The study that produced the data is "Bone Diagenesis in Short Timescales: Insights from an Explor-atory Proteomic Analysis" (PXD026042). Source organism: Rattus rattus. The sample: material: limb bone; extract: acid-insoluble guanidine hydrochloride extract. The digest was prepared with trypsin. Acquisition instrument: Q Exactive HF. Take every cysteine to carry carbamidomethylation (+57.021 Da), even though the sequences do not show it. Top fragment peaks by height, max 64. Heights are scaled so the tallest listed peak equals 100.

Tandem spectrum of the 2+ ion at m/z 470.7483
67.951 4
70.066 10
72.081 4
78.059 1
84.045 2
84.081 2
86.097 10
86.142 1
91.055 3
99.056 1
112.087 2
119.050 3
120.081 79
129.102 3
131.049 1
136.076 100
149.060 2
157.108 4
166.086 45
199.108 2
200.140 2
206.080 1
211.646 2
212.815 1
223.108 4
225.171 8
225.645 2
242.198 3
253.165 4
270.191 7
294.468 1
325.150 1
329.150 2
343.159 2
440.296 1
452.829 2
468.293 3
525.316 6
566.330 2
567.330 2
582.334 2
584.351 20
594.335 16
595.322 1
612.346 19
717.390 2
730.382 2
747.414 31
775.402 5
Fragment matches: {"imm(P)": 70.066, "imm(L/I)": 86.097, "imm(R-NH3)": 112.087, "imm(F)": 120.081, "imm(Y)": 136.076, "y1": 166.086, "internal PT": 199.108, "b4-H2O++": 225.645, "a2": 242.198, "b2-NH3": 253.165, "b2": 270.191, "y2": 329.150, "internal PTGS": 343.159, "a4": 440.296, "b4": 468.293, "b5": 525.316, "a6": 584.351, "b6-H2O": 594.335, "b6-NH3": 595.322, "b6": 612.346, "a7": 747.414, "b7": 775.402}
Best match: RLPTGSYF 99%
Mass error: +0.7 ppm
Share of listed intensity explained: 85%
Precursor neutral mass: 939.482 Da